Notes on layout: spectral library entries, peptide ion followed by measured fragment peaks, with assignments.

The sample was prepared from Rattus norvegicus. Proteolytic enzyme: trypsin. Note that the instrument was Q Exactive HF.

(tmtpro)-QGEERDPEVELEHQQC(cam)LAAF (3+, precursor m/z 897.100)
110.0713	33	imm(H)
120.0808	3	imm(F)
136.0757	4	?
159.0917	3	?
166.0863	3	y1
175.1190	4	?
230.1703	3	?
257.1246	3	int QQ
266.1248	3	int HQ
323.2251	7	?
345.1592	3	int C(cam)LA
398.1707	3	?
451.3203	5	?
619.3381	7	b3
904.4816	3	b5
922.4929	3	?
936.4973	5	?
947.5239	3	?
968.4451	3	?
1002.4873	4	b6-NH3
1019.5072	30	b6
1122.5753	3	?
1162.5232	3	?
1235.6639	3	?
1245.6044	8	b8
1344.6730	5	b9
1473.7159	27	b10
1503.6479	3	?
1555.7100	3	y13-H2O
1586.7996	19	b11
1589.7668	8	?
1687.8450	11	a12
1715.8420	79	b12
1793.0321	100	?
1824.9100	12	a13
1852.9008	47	b13
1869.9246	26	?
1948.8868	3	?
1952.9625	11	a14
1962.9497	5	b14-H2O
1980.9598	57	b14
1997.9873	16	?
2081.0193	9	a15
2091.0012	10	b15-H2O
2109.0198	57	b15
2112.9231	3	?
2126.0454	9	?
2134.0496	3	?
2160.0168	7	?
2178.0408	39	?
2224.0354	14	?
2241.0537	40	a16
2252.0229	12	b16-NH3
2269.0493	47	b16
2291.1267	10	?
2337.1111	8	?
2354.1377	11	a17
2365.1104	4	b17-NH3
2382.1331	14	b17
2436.1460	4	b18-NH3
2453.1699	13	b18
2524.2073	3	b19
3423.7480	4	?
3428.7625	7	?
Estimated probability: 0.99

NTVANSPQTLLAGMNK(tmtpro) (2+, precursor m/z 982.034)
136.0757	4	?
138.0550	5	?
188.1030	9	a2
198.0873	13	b2-H2O
202.0823	6	int NS
216.0979	28	b2
226.1187	14	int PQ
230.1702	7	?
269.1609	4	?
273.1194	7	int ANS
285.1558	4	int VAN
287.1714	5	a3
297.1559	19	b3-H2O
298.1372	4	b3-NH3
305.2146	8	intact tag
309.1558	9	int PQT-H2O
315.1665	20	b3
323.2252	4	?
327.1664	14	int PQT
355.1609	4	?
369.1740	4	b4-NH3
386.2036	12	b4
388.2881	8	?
396.1883	3	?
422.2404	5	?
440.2505	8	int PQTL
451.3200	23	y1
505.3305	6	?
509.2718	4	?
548.3730	11	?
553.3345	6	int PQTLL
565.3631	33	y2
569.2681	5	b6-H2O
570.2514	8	b6-NH3
587.2784	12	b6
624.3716	4	int PQTLLA
636.3714	18	?
680.3881	4	y10-NH3++
688.8984	6	y10++
696.4039	21	y3
736.3963	5	y4-NH3
749.4560	12	?
752.4236	4	?
753.4252	100	y4
807.4363	6	y5-NH3
824.4619	100	y5
877.5149	6	?
920.5192	4	y6-NH3
937.5460	73	y6
991.5564	5	?
1050.6309	28	y7
1151.6790	26	y8
1205.6552	4	?
1220.6688	4	?
1262.7098	4	y9-NH3
1279.7375	7	y9
1358.7804	4	y10-H2O
1359.7655	6	y10-NH3
1376.7903	60	y10
1463.8228	11	y11
1577.8658	6	y12
1648.9001	5	y13
1962.9480	7	?
2202.1360	10	?
Estimated probability: 0.99

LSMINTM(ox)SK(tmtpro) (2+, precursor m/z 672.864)
173.1285	2	a2
183.1128	3	b2-H2O
201.1234	7	b2
216.0978	3	?
217.1370	7	?
219.0798	3	?
228.1343	3	?
230.1703	11	?
232.1770	2	?
233.1803	4	?
245.1319	2	?
305.2145	7	intact tag
314.1534	20	b3-H2O
332.1638	6	b3
343.1973	2	?
388.2880	3	?
393.7210	3	y4++
406.2620	4	?
417.2532	3	?
434.2570	15	?
441.7372	4	y5-H2O++
442.2299	3	y5-NH3++
451.3199	17	y1
505.2936	6	?
508.3414	13	?
520.3422	3	y2-H2O
538.3519	26	y2
562.3153	4	?
594.3683	2	?
619.3370	6	?
621.3890	13	y3-CH4SO
655.4100	11	?
662.3791	4	?
685.3871	9	y3
690.3740	12	?
704.4262	2	?
722.4368	14	y4-CH4SO
726.4462	3	?
750.3892	3	?
783.4690	4	?
786.4347	10	y4
809.4486	4	?
818.4701	3	?
819.4531	5	?
836.4797	21	y5-CH4SO
837.4415	13	?
840.4893	9	?
882.4647	2	y5-H2O
883.4495	5	y5-NH3
894.4638	6	?
900.4775	13	y5
911.5268	14	?
912.4708	2	?
949.5634	3	y6-CH4SO
1040.5701	6	?
1112.6044	4	?
1115.6149	6	?
1158.6255	2	?
1166.6256	4	?
1171.6405	7	?
1183.6382	57	?
1188.6549	100	?
1215.6478	2	?
1344.7769	89	?
Estimated probability: 0.99

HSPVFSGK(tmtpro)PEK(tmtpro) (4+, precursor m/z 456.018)
110.0713	35	imm(H)
117.0659	2	int SG-CO
120.0808	67	imm(F)
145.0609	4	int SG
152.0819	4	?
169.1336	7	int PV-CO
179.0928	3	?
180.0768	4	?
185.0921	2	int SP
194.6477	4	?
195.0877	2	?
197.1035	8	a2
197.1158	5	?
197.1283	5	int PV
199.1077	15	int PE-CO
217.0972	7	?
225.0983	42	b2
227.1027	8	int PE
230.1703	6	?
233.1804	2	?
274.1149	4	?
284.1607	4	int SPV
305.2146	54	intact tag
322.1515	2	b3
323.2253	4	?
344.1971	2	int PVF
375.2140	3	?
388.2881	48	?
393.2247	6	a4
403.2094	5	b4-H2O
405.3143	3	?
421.2195	49	b4
451.3201	47	y1
462.3357	3	int GK(tmtpro)-CO
490.3309	10	int GK(tmtpro)
505.2770	2	?
522.2913	2	?
540.2930	3	a5
549.3683	6	?
550.2779	6	b5-H2O
562.3525	9	y2-H2O
568.2881	10	b5
577.3625	20	int SGK(tmtpro)
580.3627	47	y2
609.3156	2	?
637.3095	13	b6-H2O
641.3941	2	?
659.4053	6	y3-H2O
666.3364	5	?
677.4156	100	y3
694.3309	4	b7-H2O
696.4364	5	?
712.3448	2	b7
724.4318	12	int FSGK(tmtpro)
729.3674	2	?
892.5586	7	?
920.5526	17	int PVFSGK(tmtpro)
1098.6372	5	?
1098.6503	2	?
1109.7188	2	y4
1126.6342	9	b8-H2O
1144.6440	6	b8
1166.7385	4	y5
1253.7710	4	y6
Estimated probability: 0.99